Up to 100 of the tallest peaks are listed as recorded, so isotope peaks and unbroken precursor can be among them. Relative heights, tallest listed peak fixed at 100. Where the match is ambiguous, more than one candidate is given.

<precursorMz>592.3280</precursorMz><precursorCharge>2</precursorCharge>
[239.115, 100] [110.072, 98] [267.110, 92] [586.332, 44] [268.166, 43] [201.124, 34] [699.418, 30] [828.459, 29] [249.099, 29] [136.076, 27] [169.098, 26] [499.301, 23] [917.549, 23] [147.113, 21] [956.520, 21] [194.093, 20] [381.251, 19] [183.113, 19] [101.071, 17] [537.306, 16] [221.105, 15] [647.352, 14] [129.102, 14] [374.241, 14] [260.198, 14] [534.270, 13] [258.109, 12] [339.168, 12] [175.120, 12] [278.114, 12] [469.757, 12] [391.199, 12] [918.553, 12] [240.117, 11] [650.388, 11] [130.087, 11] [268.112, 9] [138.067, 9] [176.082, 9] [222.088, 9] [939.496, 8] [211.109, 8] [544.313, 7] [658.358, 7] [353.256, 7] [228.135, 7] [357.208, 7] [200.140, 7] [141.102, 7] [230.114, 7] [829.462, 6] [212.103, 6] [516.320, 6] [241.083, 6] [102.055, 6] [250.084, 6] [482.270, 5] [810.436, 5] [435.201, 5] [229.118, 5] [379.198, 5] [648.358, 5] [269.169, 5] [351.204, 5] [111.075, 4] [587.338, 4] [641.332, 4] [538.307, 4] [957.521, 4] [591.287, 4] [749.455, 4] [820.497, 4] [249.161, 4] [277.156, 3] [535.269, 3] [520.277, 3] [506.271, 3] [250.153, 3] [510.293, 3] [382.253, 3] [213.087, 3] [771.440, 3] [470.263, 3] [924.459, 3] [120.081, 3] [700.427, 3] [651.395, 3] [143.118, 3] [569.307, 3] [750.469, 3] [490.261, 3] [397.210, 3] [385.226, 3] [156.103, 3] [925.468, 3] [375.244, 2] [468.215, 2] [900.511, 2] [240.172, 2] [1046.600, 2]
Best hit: HEPAVLYNLK - very high
Formula: C55H86N14O15
Theoretical neutral mass: 1182.6397 Da
Precursor error: +1.5 ppm
Bonds covered: 9 of 9
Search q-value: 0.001
Specificity: one end was not made by the enzyme
Explained peaks: 239.115 [a2], 110.072 [H immonium], 267.110 [b2], 268.166 [int. PAV], 249.099 [b2-H2O], 136.076 [Y immonium], 169.098 [int. PA], 917.549 [y8], 147.113 [y1], 381.251 [int. PAVL], 537.306 [y4], 647.352 [b6], 129.102 [y1-H2O], 374.241 [y3], 260.198 [y2], 534.270 [b5], 278.114 [int. YN], 391.199 [int. LYN], 918.553 [y8 iso1], 240.117 [a2 iso1], 650.388 [y5], 130.087 [y1-NH3], 268.112 [b2 iso1], 544.313 [int. PAVLY], 658.358 [int. PAVLYN], 228.135 [int. NL], 200.140 [int. NL-CO], 141.102 [int. PA-CO], 102.055 [E immonium], 435.201 [b4], 648.358 [b6 iso1], 269.169 [int. PAV iso1], 111.075 [H immonium iso1], 538.307 [y4 iso1], 749.455 [y6], 820.497 [y7], 249.161 [int. LY-CO], 277.156 [int. LY], 535.269 [b5 iso1], 520.277 [y4-NH3], 506.271 [a5], 382.253 [int. PAVL iso1], 924.459 [b8], 651.395 [y5 iso1], 397.210 [int. EPAV], 925.468 [b8 iso1], 375.244 [y3 iso1], 1046.600 [y9]

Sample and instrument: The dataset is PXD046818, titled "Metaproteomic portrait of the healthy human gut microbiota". The sample was digested using trypsin. Instrument = orbitrap; fragmentation = HCD.